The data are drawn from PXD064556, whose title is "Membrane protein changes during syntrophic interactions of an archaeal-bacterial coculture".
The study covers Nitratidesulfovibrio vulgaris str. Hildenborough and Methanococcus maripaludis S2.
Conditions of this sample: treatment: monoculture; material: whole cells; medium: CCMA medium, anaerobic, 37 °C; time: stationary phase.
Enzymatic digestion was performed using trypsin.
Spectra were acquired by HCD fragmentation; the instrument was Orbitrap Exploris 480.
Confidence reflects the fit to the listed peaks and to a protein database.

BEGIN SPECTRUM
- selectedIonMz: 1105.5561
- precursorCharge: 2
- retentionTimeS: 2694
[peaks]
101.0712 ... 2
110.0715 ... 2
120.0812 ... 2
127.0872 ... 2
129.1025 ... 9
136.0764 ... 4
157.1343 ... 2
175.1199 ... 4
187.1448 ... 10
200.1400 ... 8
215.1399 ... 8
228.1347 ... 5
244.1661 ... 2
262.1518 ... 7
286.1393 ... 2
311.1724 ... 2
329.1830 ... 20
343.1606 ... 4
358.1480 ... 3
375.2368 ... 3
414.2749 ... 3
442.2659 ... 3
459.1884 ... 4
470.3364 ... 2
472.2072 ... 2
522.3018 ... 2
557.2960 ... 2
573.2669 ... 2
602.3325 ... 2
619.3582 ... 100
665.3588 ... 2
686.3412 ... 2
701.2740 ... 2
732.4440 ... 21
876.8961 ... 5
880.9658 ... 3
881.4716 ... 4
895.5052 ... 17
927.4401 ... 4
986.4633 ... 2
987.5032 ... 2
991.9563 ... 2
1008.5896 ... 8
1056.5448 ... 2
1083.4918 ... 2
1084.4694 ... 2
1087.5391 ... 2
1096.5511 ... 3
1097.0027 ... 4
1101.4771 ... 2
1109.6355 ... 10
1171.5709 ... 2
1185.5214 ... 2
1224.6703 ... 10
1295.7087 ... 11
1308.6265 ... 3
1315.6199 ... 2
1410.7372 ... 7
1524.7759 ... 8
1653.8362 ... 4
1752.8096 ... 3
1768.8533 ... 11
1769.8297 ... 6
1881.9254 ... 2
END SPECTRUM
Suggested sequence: TINIDENDADTLYIPFISR (prob. 99%)
Mods: none; Molecular formula: C98H152N24O34; Calculated monoisotopic mass: 2209.0903 Da; Error: +3.3 ppm; Explained intensity: 79%; Cleavages seen: 17 of 18; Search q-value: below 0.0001; Protein's organism: Methanococcus maripaludis; Observed mass: 2209.098 Da
Explained peaks: 619.3582: y5, 732.4440: y6, 329.1830: b3, 895.5052: y7, 1295.7087: y11, 1768.8533: y15, 1224.6703: y10, 1109.6355: y9, 187.1448: a2, 1524.7759: y13, 1008.5896: y8, 200.1400: IN-28 internal, 215.1399: b2, 262.1518: y2, 1410.7372: y12, 228.1347: IN internal, 343.1606: NID internal, 1653.8362: y14, 175.1199: y1, 136.0764: immonium Y, 1096.5511: parent-18^2, 442.2659: b4, 375.2368: y3, 414.2749: a4, 120.0812: immonium F, 522.3018: y4, 1101.4771: b10, 557.2960: b5, 602.3325: y5-17, 311.1724: b3-18, 1881.9254: y16, 686.3412: b6, 472.2072: NIDE internal, 1315.6199: b12